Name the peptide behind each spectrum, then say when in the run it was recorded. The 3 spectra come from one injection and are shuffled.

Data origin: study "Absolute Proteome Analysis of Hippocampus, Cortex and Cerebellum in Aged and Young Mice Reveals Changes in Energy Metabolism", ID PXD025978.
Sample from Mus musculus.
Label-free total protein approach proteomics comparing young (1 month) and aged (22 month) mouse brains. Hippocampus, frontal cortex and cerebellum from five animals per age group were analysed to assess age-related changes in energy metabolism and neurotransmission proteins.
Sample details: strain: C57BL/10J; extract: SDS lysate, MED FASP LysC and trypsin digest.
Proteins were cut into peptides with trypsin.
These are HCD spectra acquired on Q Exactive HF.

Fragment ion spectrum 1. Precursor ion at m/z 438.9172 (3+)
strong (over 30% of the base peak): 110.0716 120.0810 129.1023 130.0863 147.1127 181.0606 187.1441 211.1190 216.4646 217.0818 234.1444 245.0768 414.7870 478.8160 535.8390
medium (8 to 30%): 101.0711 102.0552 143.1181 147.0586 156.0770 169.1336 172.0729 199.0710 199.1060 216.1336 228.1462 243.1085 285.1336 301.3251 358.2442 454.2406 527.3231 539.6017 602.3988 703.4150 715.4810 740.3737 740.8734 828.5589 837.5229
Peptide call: DENGALIRVISK
How sure: almost certain
Matched peaks: 102.0552 is imm. E, 129.1023 is y_1-H2O, 130.0863 is y_1-NH3, 147.1127 is y_1, 172.0729 is internal NG, 216.1336 is y_2-H2O, 217.0818 is a_2, 234.1444 is y_2, 243.1085 is internal NGA, 245.0768 is b_2, 358.2442 is y_6++, 414.7870 is y_7++, 478.8160 is y_9++, 527.3231 is y_10-NH3++, 535.8390 is y_10++, 602.3988 is y_5, 715.4810 is y_6, 828.5589 is y_7
Eluted at 62.3 min

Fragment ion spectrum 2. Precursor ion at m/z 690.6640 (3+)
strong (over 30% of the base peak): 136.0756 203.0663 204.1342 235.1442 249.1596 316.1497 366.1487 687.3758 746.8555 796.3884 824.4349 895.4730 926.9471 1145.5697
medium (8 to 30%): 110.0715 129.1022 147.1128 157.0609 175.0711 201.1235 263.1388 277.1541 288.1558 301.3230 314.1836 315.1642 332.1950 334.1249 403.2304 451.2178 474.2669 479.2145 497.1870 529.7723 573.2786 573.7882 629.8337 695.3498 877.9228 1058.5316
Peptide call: SDIYVCMISYAHNVAAQGK
How sure: almost certain
Matched peaks: 110.0715 is imm. H, 129.1022 is y_1-H2O, 136.0756 is imm. Y, 147.1128 is y_1, 175.0711 is a_2, 201.1235 is internal IS, 203.0663 is b_2, 204.1342 is y_2, 235.1442 is internal YV-CO, 249.1596 is internal IY-CO, 263.1388 is internal YV, 277.1541 is internal IY, 288.1558 is a_3, 314.1836 is y_3-H2O, 315.1642 is y_3-NH3, 316.1497 is b_3, 332.1950 is y_3, 334.1249 is internal VCM, 366.1487 is internal YVC, 403.2304 is y_4, 451.2178 is a_4, 474.2669 is y_5, 479.2145 is b_4, 497.1870 is internal YVCM, 529.7723 is y_10++, 629.8337 is y_12++, 687.3758 is y_7, 695.3498 is y_13++, 746.8555 is y_14++, 796.3884 is y_15++, 824.4349 is y_8, 877.9228 is y_16++, 895.4730 is y_9, 1058.5316 is y_10, 1145.5697 is y_11
Eluted at 92.9 min

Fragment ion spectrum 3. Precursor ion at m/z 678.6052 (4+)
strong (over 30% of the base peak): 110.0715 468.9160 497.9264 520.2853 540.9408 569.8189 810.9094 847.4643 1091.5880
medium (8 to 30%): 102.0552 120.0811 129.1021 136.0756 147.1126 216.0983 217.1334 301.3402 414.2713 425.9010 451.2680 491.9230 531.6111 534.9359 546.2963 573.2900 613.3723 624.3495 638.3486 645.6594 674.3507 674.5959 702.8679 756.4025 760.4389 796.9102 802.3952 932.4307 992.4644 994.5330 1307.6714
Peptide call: EGRIRGAALDVHESEPFSFAQGPLK
How sure: almost certain
Matched peaks: 102.0552 is a_1, 110.0715 is imm. H, 120.0811 is imm. F, 129.1021 is y_1-H2O, 147.1126 is y_1, 414.2713 is y_4, 425.9010 is b_12+++, 468.9160 is b_13+++, 497.9264 is b_14+++, 520.2853 is b_10++, 540.9408 is b_15+++, 546.2963 is y_10++, 569.8189 is b_11++, 573.2900 is b_16+++, 613.3723 is y_6, 638.3486 is b_12++, 674.3507 is p-NH3++++, 674.5959 is p-NH3++++ 13C, 702.8679 is b_13++, 760.4389 is y_7, 802.3952 is b_15-NH3++, 810.9094 is b_15++, 847.4643 is y_8, 994.5330 is y_9, 1091.5880 is y_10, 1307.6714 is y_12
Eluted at 74.0 min